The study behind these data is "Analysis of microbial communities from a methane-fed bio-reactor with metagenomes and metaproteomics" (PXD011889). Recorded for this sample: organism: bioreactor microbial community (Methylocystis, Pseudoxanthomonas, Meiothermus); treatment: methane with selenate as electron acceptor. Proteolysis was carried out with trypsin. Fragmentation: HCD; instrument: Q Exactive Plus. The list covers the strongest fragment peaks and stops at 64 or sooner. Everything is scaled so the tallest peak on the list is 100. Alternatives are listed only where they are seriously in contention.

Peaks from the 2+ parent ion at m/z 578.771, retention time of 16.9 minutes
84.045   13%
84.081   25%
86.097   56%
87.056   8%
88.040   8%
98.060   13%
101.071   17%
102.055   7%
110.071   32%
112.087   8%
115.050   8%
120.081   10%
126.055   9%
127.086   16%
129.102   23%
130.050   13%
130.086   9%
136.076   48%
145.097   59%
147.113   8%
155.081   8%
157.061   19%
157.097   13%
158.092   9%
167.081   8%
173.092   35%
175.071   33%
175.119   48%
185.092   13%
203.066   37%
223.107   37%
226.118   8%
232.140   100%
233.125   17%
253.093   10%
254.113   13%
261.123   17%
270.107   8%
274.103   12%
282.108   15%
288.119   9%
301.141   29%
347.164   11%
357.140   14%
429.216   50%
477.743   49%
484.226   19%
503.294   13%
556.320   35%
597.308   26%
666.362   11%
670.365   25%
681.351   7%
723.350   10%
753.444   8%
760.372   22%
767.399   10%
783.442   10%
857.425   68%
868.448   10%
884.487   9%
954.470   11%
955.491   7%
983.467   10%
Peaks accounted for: y1 +R = 175.119, y2 +G = 232.140, y3 +D = 347.164, y4 +H = 484.226, y5 +L = 597.308, y6 +Y = 760.372, y7 +P = 857.425, y7++ = 429.216, y8 +P = 954.470, y8++ = 477.743, b2 +DS = 203.066, y1-NH3 = 158.092, b3-H2O = 282.108, a1 = 88.040, a2 = 175.071, internal SP-CO = 157.097, internal SP-H2O = 167.081, internal SP = 185.092, internal HD = 253.093, internal PY = 261.123, internal PPYLHD = 723.350, immonium L/I = 86.097, immonium H = 110.071, immonium R-NH3 = 112.087, immonium Y = 136.076
Interpretation: DSPPYLHDGR 99%
Mods: none; Matched intensity: 54%; Backbone bonds with an ion: 8 of 9; Protein: Cytochrome b6 (LMG27198_17160, A0A9W6LRW6); Position in protein: 420-429; Order not fixed by the main ion series: D1-S2